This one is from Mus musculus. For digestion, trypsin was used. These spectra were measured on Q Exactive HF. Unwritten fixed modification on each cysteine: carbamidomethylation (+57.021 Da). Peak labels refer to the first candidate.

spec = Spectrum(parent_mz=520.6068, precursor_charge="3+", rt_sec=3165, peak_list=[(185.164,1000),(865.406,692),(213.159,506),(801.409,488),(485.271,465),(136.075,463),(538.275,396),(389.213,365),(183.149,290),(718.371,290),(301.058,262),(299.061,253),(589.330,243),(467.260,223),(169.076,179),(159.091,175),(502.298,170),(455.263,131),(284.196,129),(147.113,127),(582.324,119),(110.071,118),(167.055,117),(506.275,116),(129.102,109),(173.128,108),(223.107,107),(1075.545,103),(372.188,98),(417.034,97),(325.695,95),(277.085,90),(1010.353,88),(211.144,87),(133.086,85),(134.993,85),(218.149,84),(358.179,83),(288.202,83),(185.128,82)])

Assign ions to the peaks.
147.11 y1 +K, 218.15 y2 +A, 389.21 y4 +GN, 502.30 y5 +I, 589.33 y6 +S, 718.37 y7 +E, 865.41 y8 +M(ox), 1075.55 y10 +PI, 538.28 y10²⁺, 213.16 b2 +VL, 284.20 b3 +A, 485.27 b5 +SN, 582.32 b6 +P, 129.10 y1-H2O, 372.19 y4-NH3, 801.41 y8-CH4SO, 506.28 y10-CH4SO²⁺, 467.26 b5-H2O, 185.16 a2, 183.15 internal PI-CO, 185.13 internal LA, 211.14 internal PI, 277.09 internal M(ox)E, 358.18 internal PIM(ox)

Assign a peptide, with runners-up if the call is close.
VLASNPIM(ox)ESIGNAK (confidence 99%)